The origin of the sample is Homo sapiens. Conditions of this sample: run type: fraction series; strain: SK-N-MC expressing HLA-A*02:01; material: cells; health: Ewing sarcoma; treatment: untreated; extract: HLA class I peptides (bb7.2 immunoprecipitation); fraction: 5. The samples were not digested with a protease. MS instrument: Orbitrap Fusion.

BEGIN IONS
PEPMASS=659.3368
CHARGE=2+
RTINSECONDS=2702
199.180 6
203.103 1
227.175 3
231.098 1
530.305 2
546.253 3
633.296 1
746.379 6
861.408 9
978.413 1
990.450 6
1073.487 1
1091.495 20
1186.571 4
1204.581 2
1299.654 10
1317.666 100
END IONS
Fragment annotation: 530.31 (y(4)), 746.38 (y(6)), 861.41 (y(7)), 990.45 (y(8)), 1091.50 (y(9)), 546.25 (y(9)²⁺), 1204.58 (y(10)), 227.18 (b(2)), 1186.57 (b(10)), 1073.49 (y(9)-H2O), 199.18 (a(2)), 1317.67 (p)
Possible peptides:
- LLTEDSENQRL	0.99
Elemental formula: C54H92N16O22 | Calculated mass: 1316.6572 Da | Precursor error: +1.4 ppm | Share of listed intensity explained: 92% | Bonds covered: 7 of 10 | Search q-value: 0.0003